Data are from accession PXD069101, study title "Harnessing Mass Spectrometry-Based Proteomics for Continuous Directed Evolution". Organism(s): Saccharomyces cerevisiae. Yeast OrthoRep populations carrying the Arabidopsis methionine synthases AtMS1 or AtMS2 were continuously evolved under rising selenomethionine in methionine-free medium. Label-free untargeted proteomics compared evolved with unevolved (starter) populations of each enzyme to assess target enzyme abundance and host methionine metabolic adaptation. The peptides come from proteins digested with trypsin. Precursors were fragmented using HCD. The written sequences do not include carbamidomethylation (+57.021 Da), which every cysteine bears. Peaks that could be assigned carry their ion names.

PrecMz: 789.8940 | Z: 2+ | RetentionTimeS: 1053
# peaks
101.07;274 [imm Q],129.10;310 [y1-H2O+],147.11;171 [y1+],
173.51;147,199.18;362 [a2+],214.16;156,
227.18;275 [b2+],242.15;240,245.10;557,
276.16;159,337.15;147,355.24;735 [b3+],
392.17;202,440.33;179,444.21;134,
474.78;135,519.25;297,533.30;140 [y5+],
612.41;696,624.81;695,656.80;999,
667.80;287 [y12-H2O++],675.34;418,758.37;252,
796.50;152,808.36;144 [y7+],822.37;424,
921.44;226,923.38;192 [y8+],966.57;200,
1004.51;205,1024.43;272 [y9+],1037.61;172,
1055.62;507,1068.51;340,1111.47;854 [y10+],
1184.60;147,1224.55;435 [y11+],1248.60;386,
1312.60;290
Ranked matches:
- LLQISTDCDSDALK	very strong, 99%
Modified residues: only the fixed ones | Chemical formula: C65H111N17O26S | Backbone bonds with an ion: 8 of 13 | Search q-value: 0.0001 | Source protein: Histidine biosynthesis trifunctional protein (HIS4, P00815) | Measured neutral mass: 1577.773 Da